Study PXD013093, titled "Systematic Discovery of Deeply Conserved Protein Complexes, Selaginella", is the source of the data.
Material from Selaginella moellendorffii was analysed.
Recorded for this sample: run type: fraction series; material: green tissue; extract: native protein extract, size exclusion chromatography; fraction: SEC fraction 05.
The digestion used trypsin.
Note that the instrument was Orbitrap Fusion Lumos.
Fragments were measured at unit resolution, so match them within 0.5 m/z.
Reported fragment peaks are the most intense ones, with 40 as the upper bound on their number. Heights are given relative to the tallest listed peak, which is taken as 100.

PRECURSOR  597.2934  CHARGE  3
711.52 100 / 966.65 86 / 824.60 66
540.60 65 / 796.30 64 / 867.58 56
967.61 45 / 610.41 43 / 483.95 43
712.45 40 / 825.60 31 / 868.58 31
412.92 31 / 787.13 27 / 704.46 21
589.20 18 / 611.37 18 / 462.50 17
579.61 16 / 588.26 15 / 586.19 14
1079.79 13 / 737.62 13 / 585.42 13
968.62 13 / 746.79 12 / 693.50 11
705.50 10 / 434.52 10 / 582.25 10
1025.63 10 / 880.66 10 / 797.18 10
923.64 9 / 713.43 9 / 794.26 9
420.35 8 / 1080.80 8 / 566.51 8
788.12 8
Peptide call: AQVEEFYVITW[Trp->Kynurenin]ESGK
Confidence: 85%
Could also be: none close
Chemical formula: C82H120N18O27
Theoretical neutral mass: 1788.8570 Da
Precursor error: +0.7 ppm
Matched intensity: 85%
Cleavages seen: 9 of 14
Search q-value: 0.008
Explained peaks:
y6 711.52
b8 966.65
y7 824.60
b9^2 540.60
y13^2 796.30
b7 867.58
b8+i 967.61
y5 610.41
b8^2 483.95
y6+i 712.45
y7+i 825.60
b7+i 868.58
y7^2 412.92
y13-H2O^2 787.13
b6 704.46
y5+i 611.37
y8^2 462.50
b9 1079.79
y12-H2O^2 737.62
y12^2 746.79
y6-H2O 693.50
b6+i 705.50
b7^2 434.52
y8 923.64
b13^2 794.26
y4 420.35
b9+i 1080.80